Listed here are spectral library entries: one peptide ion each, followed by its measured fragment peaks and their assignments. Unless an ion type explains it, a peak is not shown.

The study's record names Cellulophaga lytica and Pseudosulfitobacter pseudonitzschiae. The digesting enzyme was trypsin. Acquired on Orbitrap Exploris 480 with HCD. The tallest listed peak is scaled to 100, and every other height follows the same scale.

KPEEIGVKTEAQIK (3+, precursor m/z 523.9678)
'101.107' '4' [a1]
'129.102' '70' [y1-H2O]
'130.086' '7' [y1-NH3]
'147.113' '20' [y1]
'199.107' '3' [internal PE-CO]
'226.155' '5' [b2]
'227.102' '8' [internal PE]
'260.198' '9' [y2]
'356.146' '16' [internal PEE]
'409.244' '13' [y7++]
'459.294' '11' [y4]
'469.227' '6' [internal PEEI]
'481.270' '11' [y13+++]
'484.239' '4' [b4]
'487.288' '5' [y9++]
'517.963' '6' [prec-H2O+++]
'518.292' '51' [prec-NH3+++]
'543.831' '8' [y10++]
'588.337' '11' [y5]
'591.814' '5' [b11++]
'597.324' '7' [b5]
'608.349' '8' [y11++]
'647.344' '4' [b12-NH3++]
'654.348' '14' [b6]
'655.852' '6' [b12++]
'663.870' '3' [y12-H2O++]
'671.370' '6' [y6-H2O]
'672.871' '16' [y12++]
'689.383' '41' [y6]
'712.397' '10' [b13++]
'712.889' '6' [y13-NH3++]
'721.399' '100' [y13++]
'725.419' '5' [a7]
'736.387' '6' [b7-NH3]
'753.415' '29' [b7]
'817.478' '17' [y7]
'916.538' '3' [y8]
'973.566' '14' [y9]
'1086.644' '4' [y10]
'1215.688' '4' [y11]
Probability correct: 0.99

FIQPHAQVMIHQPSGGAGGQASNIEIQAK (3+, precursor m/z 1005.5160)
'101.071' '49' [immonium Q]
'110.071' '36' [immonium H]
'120.081' '14' [immonium F]
'147.113' '10' [y1]
'218.150' '25' [y2]
'233.165' '63' [a2]
'235.119' '21' [internal PH]
'261.160' '37' [b2]
'266.125' '15' [internal HQ]
'328.199' '11' [y3-H2O]
'329.182' '12' [y3-NH3]
'346.209' '31' [y3]
'389.219' '51' [b3]
'459.294' '31' [y4]
'588.335' '28' [y5]
'623.333' '10' [b5]
'651.843' '45' [b11++]
'694.365' '18' [b6]
'715.872' '95' [b12++]
'792.904' '82' [y17++]
'822.425' '12' [b7]
'847.926' '23' [y18-H2O++]
'856.938' '13' [y18++]
'876.112' '56' [y26+++]
'900.454' '16' [b17++]
'902.495' '23' [y8]
'921.496' '20' [b8]
'925.463' '27' [y19++]
'973.533' '26' [y9]
'999.846' '26' [prec-NH3+++]
'1021.513' '13' [b20++]
'1052.537' '24' [b9]
'1152.578' '11' [y23-NH3++]
'1157.564' '14' [b23++]
'1161.087' '14' [y23++]
'1165.620' '42' [b10]
'1196.607' '32' [y24++]
'1215.632' '31' [y12]
'1265.136' '14' [y25++]
'1278.636' '17' [b25++]
'1279.127' '30' [b25++ 13C]
'1302.680' '29' [b11]
'1305.159' '17' [y26-NH3++]
'1313.669' '100' [y26++]
'1400.702' '17' [y15]
'1430.735' '30' [b12]
'1584.801' '89' [y17]
Probability correct: 0.99

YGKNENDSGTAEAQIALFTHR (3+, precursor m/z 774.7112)
'101.071' '8' [immonium Q]
'102.055' '4' [immonium E]
'136.076' '10' [immonium Y]
'175.119' '10' [y1]
'186.124' '5' [internal GK]
'200.103' '7' [internal AQ]
'201.087' '6' [internal AE]
'312.178' '6' [y2]
'313.187' '3' [internal AQI]
'329.145' '4' [internal EAQ]
'337.194' '4' [y5++]
'349.187' '4' [b3]
'372.712' '6' [y6++]
'413.226' '16' [y3]
'463.230' '5' [b4]
'484.278' '5' [y8-H2O++]
'484.772' '7' [y8-NH3++]
'524.722' '8' [b10-H2O++]
'528.801' '6' [y9++]
'533.725' '4' [b10++]
'560.300' '36' [y4]
'560.736' '5' [b11-NH3++]
'569.242' '5' [b11++]
'592.271' '5' [b5]
'624.756' '5' [b12-H2O++]
'625.258' '8' [b12-NH3++]
'633.766' '16' [b12++]
'660.283' '4' [b13-H2O++]
'660.775' '6' [b13-NH3++]
'669.286' '13' [b13++]
'673.379' '41' [y5]
'706.318' '4' [b6]
'724.312' '5' [b14-H2O++]
'724.803' '6' [b14-NH3++]
'733.313' '14' [b14++]
'744.416' '100' [y6]
'769.035' '5' [prec-NH3+++]
'789.859' '5' [b15++]
'821.342' '7' [b7]
'857.501' '50' [y7]
'865.922' '3' [y16++]
'908.373' '3' [b8]
'965.401' '4' [b9]
'968.537' '5' [y8-NH3]
'985.560' '28' [y8]
'1039.576' '5' [y9-NH3]
'1048.437' '3' [b10-H2O]
'1049.426' '3' [b10-NH3]
'1056.597' '19' [y9]
'1066.446' '6' [b10]
'1120.466' '3' [b11-NH3]
'1137.483' '7' [b11]
'1185.639' '9' [y10]
'1256.673' '4' [y11]
'1266.523' '8' [b12]
'1337.560' '9' [b13]
'1465.621' '7' [b14]
Probability correct: 0.99

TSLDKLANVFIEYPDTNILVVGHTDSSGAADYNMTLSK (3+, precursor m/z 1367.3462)
'129.103' '34' [y1-H2O]
'234.145' '21' [y2]
'347.230' '25' [y3]
'417.201' '34' [b4]
'448.275' '35' [y4]
'545.294' '36' [b5]
'579.312' '17' [y5]
'640.372' '26' [b6-H2O]
'658.376' '91' [b6]
'693.368' '26' [y6]
'729.413' '88' [b7]
'843.459' '18' [b8]
'849.380' '27' [y16++]
'856.425' '32' [y7]
'877.891' '24' [y17++]
'925.507' '26' [b9-NH3]
'942.528' '100' [b9]
'971.458' '20' [y8]
'1033.496' '29' [y20++]
'1089.593' '34' [b10]
'1197.589' '17' [y23++]
'1198.093' '31' [y23++ 13C]
'1202.685' '34' [b11]
'1331.709' '29' [b12]
'1344.623' '25' [y13]
'1441.163' '20' [y27-NH3++]
'1494.789' '28' [b13]
'1495.797' '35' [b13 13C]
'1579.749' '33' [y29++]
'1686.330' '18' [y31++]
'1754.791' '24' [y17]
Probability correct: 0.99